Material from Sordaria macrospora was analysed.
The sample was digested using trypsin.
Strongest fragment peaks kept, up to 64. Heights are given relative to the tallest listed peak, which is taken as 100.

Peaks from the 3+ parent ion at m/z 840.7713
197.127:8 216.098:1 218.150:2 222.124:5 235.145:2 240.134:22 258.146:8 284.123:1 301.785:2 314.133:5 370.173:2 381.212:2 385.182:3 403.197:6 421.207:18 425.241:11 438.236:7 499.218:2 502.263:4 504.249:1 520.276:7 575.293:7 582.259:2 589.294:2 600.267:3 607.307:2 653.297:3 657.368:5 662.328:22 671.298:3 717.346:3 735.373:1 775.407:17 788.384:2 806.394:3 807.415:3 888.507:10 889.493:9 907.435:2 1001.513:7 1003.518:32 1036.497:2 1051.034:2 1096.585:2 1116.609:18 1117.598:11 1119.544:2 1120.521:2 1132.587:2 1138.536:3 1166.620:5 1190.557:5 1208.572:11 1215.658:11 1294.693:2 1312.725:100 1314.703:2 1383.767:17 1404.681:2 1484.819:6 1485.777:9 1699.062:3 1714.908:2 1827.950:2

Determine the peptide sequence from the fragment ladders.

Precursor record: m/z 840.7713 | charge 3+ | neutral mass 2519.292 Da.

Here is the y series, read from the C-terminus and starting from water plus a proton (19.018):
y2 218.150: +199.132 = tentatively A + K, order unknown
y3 381.212: +163.062 = Y
y4 438.236: +57.024 = G
y5 575.293: +137.057 = H
y6 662.328: +87.035 = S
y7 775.407: +113.079 = L/I
y8 888.507: +113.100 = L/I
y9 1003.518: +115.011 = D
y10 1116.609: +113.091 = L/I
y11 1215.658: +99.049 = V
y12 1312.725: +97.067 = P
y13 1383.767: +71.042 = A
y14 1484.819: +101.052 = T
y16 1714.908: +230.089 = tentatively E + T, or M + V, order unknown
Intact peptide (MH+) less the final y ion: 805.39 = a gap, not read here

b ladder from the N-terminus, baseline proton = 1.007:
b2 258.146: +257.139 = tentatively E + K, or R + T, order unknown
b3 421.207: +163.061 = Y
b4 520.276: +99.069 = V
b5 607.307: +87.031 = S
b? 735.373: +128.066 = tentatively Q, or A + G, order unknown
b? 806.394: +71.021 = A
b? 907.435: +101.041 = T
b? 1036.497: +129.062 = E
b? 1208.572: +172.075 = tentatively A + T, order unknown
b? 1404.681: +196.109 = tentatively P + V, order unknown

Together the steps give [257.139 Da]YVS[128.066 Da]ATETAPVLDLLSHGY[199.132 Da], with each open stretch written as its mass. Any L could be I.

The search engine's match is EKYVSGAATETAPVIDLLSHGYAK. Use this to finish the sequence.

- EK: calculated 257.138, observed 257.139
- GA: calculated 128.059, observed 128.066
- AK: calculated 199.132, observed 199.132
Peptide mass: 2519.291 Da (calculated).

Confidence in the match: high, 99%
What each peak is:
m/z 1312.725: y12
m/z 1003.518: y9
m/z 662.328: y6
m/z 240.134: b2-H2O
m/z 1116.609: y10
m/z 421.207: b3
m/z 1383.767: y13
m/z 775.407: y7
m/z 425.241: internal-PVID
m/z 1208.572: b12
m/z 1215.658: y11
m/z 888.507: y8
m/z 197.127: internal-PV
m/z 258.146: b2
m/z 438.236: y4
m/z 575.293: y5
m/z 520.276: b4
m/z 1484.819: y14
m/z 403.197: b3-H2O
m/z 1190.557: b12-H2O
m/z 502.263: y9++
m/z 806.394: b8
m/z 807.415: y15++
m/z 717.346: b7-H2O
m/z 1120.521: b11-NH3
m/z 788.384: b8-H2O
m/z 1036.497: b10
m/z 589.294: b5-H2O
m/z 1119.544: b11-H2O
m/z 1294.693: y12-H2O
m/z 1404.681: b14
m/z 218.150: y2
m/z 607.307: b5
m/z 1714.908: y16
m/z 381.212: y3
m/z 907.435: b9
m/z 216.098: internal-SGA
m/z 735.373: b7